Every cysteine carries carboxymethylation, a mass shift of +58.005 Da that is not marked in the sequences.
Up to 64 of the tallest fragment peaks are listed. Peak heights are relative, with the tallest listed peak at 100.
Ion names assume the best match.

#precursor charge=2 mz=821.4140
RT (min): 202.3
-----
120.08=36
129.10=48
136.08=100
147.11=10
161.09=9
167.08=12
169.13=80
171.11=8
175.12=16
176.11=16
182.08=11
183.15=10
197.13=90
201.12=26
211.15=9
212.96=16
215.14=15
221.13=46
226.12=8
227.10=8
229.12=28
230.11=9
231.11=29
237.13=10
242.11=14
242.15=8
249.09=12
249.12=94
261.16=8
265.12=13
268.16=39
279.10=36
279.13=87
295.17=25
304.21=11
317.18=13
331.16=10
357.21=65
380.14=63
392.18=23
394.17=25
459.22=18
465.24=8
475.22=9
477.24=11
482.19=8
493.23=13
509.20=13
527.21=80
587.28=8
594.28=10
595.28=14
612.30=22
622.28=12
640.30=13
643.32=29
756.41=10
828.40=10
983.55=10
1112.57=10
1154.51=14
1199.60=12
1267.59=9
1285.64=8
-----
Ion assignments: 161.09 y2, 242.11 b3, 242.15 y3-H2O, 357.21 y4, 828.40 b9, 1154.51 b12-H2O, 1267.59 b13-H2O, 1285.64 y13-H2O
Proposed sequence: GPSPLTM[Oxidation]GAQDTLPVAA - favoured
Precursor neutral mass: 1640.813 Da

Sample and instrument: Species in the dataset: Callithrix jacchus and Mus musculus. Recorded for this sample: health: normal; time: adult; extract: postsynaptic density fraction. The protease used was trypsin. MS/MS on Q Exactive HF-X, fragmentation by HCD.